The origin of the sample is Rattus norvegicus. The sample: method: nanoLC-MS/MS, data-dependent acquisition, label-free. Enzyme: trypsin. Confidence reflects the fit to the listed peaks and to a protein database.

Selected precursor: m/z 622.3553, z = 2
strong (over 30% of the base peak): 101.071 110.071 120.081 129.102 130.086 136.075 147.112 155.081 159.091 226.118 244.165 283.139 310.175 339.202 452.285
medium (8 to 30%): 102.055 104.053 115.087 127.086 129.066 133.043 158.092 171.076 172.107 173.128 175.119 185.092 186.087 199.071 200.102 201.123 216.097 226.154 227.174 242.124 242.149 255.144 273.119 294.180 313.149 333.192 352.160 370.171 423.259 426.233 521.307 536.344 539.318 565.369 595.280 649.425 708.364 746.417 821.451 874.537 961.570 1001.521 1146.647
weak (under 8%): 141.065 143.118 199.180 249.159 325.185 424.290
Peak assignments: 147.112 y1 +K; 310.175 y2 +Y; 423.259 y3 +I; 536.344 y4 +L; 649.425 y5 +L; 874.537 y7 +PQ; 961.570 y8 +S; 1146.647 y10 +GQ; 155.081 b2 +PG; 283.139 b3 +Q; 370.171 b4 +S; 595.280 b6 +PQ; 708.364 b7 +L; 821.451 b8 +L; 129.102 y1-18; 130.086 y1-17; 352.160 b4-18; 127.086 a2; 255.144 a3; 273.119 int(GQS); 313.149 int(QSP); 339.202 int(PQL); 426.233 int(SPQL); 452.285 int(PQLL); 565.369 int(PQLLI); 101.071 Q immonium; 136.075 Y immonium
Candidates: {"PGQSPQLLIYK": "99%"}
Modifications: none
Chemical formula: C58H94N14O16
Mass error: -0.9 ppm
Bond coverage: 9 of 10
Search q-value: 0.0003